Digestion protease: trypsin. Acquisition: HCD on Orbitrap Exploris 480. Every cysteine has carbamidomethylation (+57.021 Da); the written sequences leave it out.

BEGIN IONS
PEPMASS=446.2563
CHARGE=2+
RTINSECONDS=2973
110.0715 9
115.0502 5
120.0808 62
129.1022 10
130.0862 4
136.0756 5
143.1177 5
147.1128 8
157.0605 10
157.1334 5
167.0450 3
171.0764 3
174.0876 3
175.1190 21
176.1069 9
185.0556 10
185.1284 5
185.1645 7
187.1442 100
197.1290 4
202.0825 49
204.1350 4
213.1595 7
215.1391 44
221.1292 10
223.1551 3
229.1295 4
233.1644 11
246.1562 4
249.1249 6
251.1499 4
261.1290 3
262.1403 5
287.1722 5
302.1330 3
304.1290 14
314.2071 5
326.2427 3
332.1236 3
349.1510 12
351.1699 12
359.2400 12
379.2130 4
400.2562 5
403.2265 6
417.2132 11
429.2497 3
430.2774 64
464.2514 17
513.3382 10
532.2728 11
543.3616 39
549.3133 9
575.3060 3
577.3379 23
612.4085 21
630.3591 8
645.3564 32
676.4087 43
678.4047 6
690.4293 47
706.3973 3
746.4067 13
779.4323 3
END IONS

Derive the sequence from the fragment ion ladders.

With a charge of 2+, the precursor at m/z 446.2563 amounts to 890.498 Da as a neutral molecule.

Beginning at water plus a proton (19.018), read the y ions from the C-terminus:
y1 175.1190: +156.1012 = R
y2 246.1562: +71.0372 = A
y3 359.2400: +113.0838 = L/I
y4 430.2774: +71.0374 = A
y5 543.3616: +113.0842 = L/I
y6 690.4293: +147.0677 = F
Step from the final y ion to the whole peptide (MH+): 201.08 = a gap that could be N + S

b fragments, read from the N-terminus, starting with one proton (1.007):
b2 202.0825: +201.0752 = a gap that could be N + S
b3 349.1510: +147.0685 = F

So far the sequence reads <gap 201.0752>FLALAR, with masses in place of the unread parts. Mass does not tell L from I, so L stands for either.

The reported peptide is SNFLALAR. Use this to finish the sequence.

201.0752 Da is SN, whose residues add up to 201.075.
Total: 890.497 Da calculated, 890.498 Da from the precursor.

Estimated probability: 0.99
Assignments:
175.1190  y(1)+
246.1562  y(2)+
359.2400  y(3)+
430.2774  y(4)+
543.3616  y(5)+
690.4293  y(6)+
202.0825  b(2)+
349.1510  b(3)+
229.1295  y(2)-NH3+
185.0556  b(2)-NH3+
332.1236  b(3)-NH3+
174.0876  a(2)+
120.0808  immonium F